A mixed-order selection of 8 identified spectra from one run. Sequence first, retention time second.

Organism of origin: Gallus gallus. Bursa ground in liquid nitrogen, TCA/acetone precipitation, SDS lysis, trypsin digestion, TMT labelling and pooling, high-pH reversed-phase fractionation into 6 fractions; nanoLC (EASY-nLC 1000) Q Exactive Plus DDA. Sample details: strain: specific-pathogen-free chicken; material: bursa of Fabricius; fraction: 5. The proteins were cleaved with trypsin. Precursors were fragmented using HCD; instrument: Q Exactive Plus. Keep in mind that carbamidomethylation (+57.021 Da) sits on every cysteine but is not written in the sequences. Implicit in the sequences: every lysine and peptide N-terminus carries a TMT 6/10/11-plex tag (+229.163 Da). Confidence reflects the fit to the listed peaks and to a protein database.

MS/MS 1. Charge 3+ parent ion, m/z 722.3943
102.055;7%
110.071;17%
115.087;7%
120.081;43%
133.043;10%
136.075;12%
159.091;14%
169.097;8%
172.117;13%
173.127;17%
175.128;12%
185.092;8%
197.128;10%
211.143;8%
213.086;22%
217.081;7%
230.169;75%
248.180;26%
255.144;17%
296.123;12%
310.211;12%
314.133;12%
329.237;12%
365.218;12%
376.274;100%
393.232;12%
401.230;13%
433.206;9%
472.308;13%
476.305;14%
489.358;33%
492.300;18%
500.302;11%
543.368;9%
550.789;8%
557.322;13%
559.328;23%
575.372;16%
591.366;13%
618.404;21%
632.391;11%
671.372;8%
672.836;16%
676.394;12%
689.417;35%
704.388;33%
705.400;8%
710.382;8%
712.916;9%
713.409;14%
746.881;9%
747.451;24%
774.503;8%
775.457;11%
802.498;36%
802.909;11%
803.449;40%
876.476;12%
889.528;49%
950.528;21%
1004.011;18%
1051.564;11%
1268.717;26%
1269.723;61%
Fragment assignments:
- 102.06: imm(E)
- 120.08: imm(F)
- 230.17: whole tag
- 296.12: PDT-H2O internal
- 314.13: PDT internal
- 329.24: b1
- 365.22: y4-H2O++
- 376.27: y1
- 476.31: b2
- 489.36: y2
- 575.37: b3
- 618.40: y3
- 632.39: b4
- 689.42: b5
- 747.45: y4
- 774.50: a6
- 802.50: b6
- 876.48: y5
- 889.53: b7
Proposed peptides:
1. VFVGGLSPDTSEEQ[Deamidated]IK, confident
Elution time: 28.5 minutes

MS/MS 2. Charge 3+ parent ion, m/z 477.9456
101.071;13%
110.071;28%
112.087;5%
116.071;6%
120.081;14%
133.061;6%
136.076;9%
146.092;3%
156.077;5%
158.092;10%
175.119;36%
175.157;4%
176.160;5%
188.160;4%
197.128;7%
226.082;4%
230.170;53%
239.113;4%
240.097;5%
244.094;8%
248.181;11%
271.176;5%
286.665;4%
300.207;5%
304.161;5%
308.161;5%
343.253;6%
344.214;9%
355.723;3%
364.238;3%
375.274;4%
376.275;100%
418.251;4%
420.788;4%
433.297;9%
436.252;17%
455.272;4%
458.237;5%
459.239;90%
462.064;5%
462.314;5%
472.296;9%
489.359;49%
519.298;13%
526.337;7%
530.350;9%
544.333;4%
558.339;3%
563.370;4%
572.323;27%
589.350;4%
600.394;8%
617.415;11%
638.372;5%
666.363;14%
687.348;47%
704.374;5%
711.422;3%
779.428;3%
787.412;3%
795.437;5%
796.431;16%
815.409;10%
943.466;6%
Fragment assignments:
- 101.07: imm(Q)
- 230.17: whole tag
- 244.09: N[Deamidated]Q internal
- 344.21: b1
- 376.28: y1
- 459.24: b2
- 489.36: y2
- 544.33: a3
- 572.32: b3
- 600.39: y3-NH3
- 617.42: y3
- 687.35: b4
- 787.41: a5
- 815.41: b5
- 943.47: b6
Proposed peptides:
1. NDLN[Deamidated]QQIK, confident
Elution time: 16.6 minutes

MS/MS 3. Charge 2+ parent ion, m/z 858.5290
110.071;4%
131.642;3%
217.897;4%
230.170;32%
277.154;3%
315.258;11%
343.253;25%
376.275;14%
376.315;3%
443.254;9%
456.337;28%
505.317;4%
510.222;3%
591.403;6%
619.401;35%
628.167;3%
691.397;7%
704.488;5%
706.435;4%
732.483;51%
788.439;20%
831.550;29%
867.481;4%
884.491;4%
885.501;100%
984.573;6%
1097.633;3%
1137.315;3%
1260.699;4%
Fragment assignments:
- 230.17: whole tag
- 277.15: LY internal
- 315.26: a1
- 343.25: b1
- 376.28: y1
- 443.25: y5++
- 456.34: b2
- 505.32: y2
- 591.40: a3
- 619.40: b3
- 691.40: y3
- 704.49: a4
- 732.48: b4
- 788.44: y4
- 831.55: b5
- 867.48: y5-H2O
- 885.50: y5
- 984.57: y6
Proposed peptides:
1. ILYLVPPWEK, confident
Elution time: 36.1 minutes

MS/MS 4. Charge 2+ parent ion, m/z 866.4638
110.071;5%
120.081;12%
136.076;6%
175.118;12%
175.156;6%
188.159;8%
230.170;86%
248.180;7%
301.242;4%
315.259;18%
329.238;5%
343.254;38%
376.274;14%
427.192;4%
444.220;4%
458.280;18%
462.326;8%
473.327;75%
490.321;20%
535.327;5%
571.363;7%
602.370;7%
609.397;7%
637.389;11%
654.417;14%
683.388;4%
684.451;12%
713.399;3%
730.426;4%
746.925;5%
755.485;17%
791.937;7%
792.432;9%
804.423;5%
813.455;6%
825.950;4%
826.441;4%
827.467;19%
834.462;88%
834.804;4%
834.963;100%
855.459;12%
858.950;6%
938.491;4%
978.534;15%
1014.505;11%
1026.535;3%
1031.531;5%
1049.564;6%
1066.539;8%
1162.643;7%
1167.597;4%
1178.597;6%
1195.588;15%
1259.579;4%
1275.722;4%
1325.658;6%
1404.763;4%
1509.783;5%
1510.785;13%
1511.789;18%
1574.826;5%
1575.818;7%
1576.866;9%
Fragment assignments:
- 120.08: imm(F)
- 230.17: whole tag
- 315.26: a1
- 343.25: b1
- 376.27: y1
- 462.33: a2
- 473.33: y2
- 490.32: b2
- 602.37: y3
- 609.40: a3
- 637.39: b3
- 713.40: y4-NH3
- 730.43: y4
- 827.47: a4
- 834.46: precursor-CH4SO++
- 834.96: precursor-CH4SO++ M+1
- 855.46: b4
- 938.49: b5-CH4SO
- 1031.53: y6-CH4SO
- 1178.60: y7-CH4SO
- 1195.59: b7-CH4SO
Proposed peptides:
1. LFFW[Dioxidation]M[Oxidation]QEPK, fairly confident
Elution time: 31.1 minutes

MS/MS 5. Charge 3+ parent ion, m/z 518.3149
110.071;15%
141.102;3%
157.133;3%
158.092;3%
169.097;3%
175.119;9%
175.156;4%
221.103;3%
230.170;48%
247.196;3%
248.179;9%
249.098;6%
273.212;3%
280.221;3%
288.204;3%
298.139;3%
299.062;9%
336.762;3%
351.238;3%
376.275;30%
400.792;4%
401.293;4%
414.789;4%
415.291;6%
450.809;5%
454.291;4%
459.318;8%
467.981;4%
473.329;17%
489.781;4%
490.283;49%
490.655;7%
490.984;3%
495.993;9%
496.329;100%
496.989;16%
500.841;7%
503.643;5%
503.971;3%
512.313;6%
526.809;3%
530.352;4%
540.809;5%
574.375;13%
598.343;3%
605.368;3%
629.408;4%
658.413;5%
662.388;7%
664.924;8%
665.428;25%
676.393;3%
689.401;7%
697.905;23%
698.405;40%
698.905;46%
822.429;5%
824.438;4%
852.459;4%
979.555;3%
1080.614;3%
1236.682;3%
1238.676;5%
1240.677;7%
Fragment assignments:
- 230.17: whole tag
- 351.24: b2++
- 376.28: y1
- 473.33: y2
- 490.28: b4++
- 512.31: precursor-H2O+++
- 540.81: b5++
- 574.38: y3
- 605.37: y6++
- 689.40: y4
- 852.46: y5
- 979.56: b4
- 1080.61: b5
Proposed peptides:
1. NKYN[Deamidated]TPK, confident
Elution time: 12.3 minutes

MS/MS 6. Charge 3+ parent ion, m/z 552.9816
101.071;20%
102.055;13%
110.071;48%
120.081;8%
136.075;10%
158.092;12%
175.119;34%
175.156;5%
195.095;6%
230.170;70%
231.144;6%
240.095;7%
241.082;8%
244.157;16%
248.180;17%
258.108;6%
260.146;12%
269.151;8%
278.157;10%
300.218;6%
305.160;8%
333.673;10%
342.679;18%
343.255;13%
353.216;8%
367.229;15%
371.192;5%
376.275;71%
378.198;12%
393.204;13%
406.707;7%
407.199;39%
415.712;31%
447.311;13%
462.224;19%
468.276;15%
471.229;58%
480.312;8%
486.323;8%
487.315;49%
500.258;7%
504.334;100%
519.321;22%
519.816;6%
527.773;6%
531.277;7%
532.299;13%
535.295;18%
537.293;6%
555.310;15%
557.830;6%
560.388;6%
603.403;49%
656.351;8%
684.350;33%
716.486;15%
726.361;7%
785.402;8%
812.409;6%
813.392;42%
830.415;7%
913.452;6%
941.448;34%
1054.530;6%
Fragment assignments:
- 101.07: imm(Q)
- 102.06: imm(E)
- 110.07: imm(H)
- 230.17: whole tag
- 240.10: EQ-H2O internal
- 244.16: y2-NH3++
- 258.11: EQ internal
- 269.15: b3-H2O++
- 278.16: b3++
- 333.67: b4-H2O++
- 342.68: b4++
- 367.23: b1
- 371.19: EQL internal
- 376.28: y1
- 407.20: b5++
- 462.22: b6-H2O++
- 468.28: b2
- 471.23: b6++
- 486.32: y2-H2O
- 504.33: y2
- 527.77: b7++
- 537.29: b3-H2O
- 555.31: b3
- 603.40: y3
- 656.35: a4
- 684.35: b4
- 716.49: y4
- 785.40: a5
- 813.39: b5
- 913.45: a6
- 941.45: b6
- 1054.53: b7
Proposed peptides:
1. HTSEEQLVQK, confident
Elution time: 13.0 minutes

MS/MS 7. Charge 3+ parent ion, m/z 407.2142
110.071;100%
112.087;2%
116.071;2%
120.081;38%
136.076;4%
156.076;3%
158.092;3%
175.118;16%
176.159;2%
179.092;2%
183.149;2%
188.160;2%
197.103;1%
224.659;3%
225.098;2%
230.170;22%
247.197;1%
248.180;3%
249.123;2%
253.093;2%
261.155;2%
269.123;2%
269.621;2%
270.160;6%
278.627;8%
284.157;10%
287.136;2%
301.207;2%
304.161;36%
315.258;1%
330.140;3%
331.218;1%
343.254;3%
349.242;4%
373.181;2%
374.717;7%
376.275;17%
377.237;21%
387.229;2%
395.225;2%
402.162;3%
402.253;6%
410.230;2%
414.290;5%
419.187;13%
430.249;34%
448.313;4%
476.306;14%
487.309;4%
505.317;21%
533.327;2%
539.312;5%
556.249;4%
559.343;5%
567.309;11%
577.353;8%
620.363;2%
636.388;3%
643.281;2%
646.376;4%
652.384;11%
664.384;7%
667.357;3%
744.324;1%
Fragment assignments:
- 110.07: imm(H)
- 112.09: imm(R-NH3)
- 120.08: imm(F)
- 158.09: y1-NH3
- 175.12: y1
- 197.10: SH-CO internal
- 225.10: SH internal
- 230.17: whole tag
- 253.09: HN[Deamidated] internal
- 269.62: y4-H2O++
- 278.63: y4++
- 287.14: y2-NH3
- 304.16: y2
- 349.24: a1
- 377.24: b1
- 402.16: y3-NH3
- 419.19: y3
- 448.31: a2
- 476.31: b2
- 556.25: y4
- 559.34: b3-H2O
- 577.35: b3
- 636.39: a4
- 643.28: y5
- 646.38: b4-H2O
- 664.38: b4
- 744.32: y6
Proposed peptides:
1. FVTSHN[Deamidated]ER, confident
Elution time: 11.4 minutes

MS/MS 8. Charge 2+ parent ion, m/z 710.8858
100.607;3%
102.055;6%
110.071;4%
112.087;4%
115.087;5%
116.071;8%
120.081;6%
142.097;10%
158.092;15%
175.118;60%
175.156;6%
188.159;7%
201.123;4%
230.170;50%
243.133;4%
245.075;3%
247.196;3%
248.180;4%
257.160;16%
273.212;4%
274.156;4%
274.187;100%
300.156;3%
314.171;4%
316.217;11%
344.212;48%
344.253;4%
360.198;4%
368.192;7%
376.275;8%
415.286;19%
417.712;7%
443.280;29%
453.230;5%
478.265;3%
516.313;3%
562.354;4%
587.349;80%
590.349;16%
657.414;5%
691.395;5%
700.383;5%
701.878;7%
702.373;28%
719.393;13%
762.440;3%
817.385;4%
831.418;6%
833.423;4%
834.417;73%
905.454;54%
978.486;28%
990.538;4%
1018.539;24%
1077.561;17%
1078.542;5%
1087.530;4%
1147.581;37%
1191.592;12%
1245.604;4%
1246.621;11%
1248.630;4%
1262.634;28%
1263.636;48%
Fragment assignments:
- 102.06: imm(E)
- 112.09: imm(R-NH3)
- 120.08: imm(F)
- 158.09: y1-NH3
- 175.12: y1
- 230.17: whole tag
- 243.13: LE internal
- 245.08: EN[Deamidated] internal
- 257.16: y2-NH3
- 274.19: y2
- 300.16: N[Deamidated]AL internal
- 314.17: ALE internal
- 316.22: a1
- 344.21: b1
- 415.29: a2
- 443.28: b2
- 516.31: y4
- 562.35: a3
- 587.35: y5
- 590.35: b3
- 691.40: a4
- 701.88: precursor-H2O++
- 702.37: y6
- 719.39: b4
- 817.39: b5-NH3
- 831.42: y7
- 834.42: b5
- 905.45: b6
- 978.49: y8
- 990.54: a7
- 1018.54: b7
- 1077.56: y9
- 1147.58: b8
Proposed peptides:
1. NVFEN[Deamidated]ALEVR, confident
Elution time: 27.4 minutes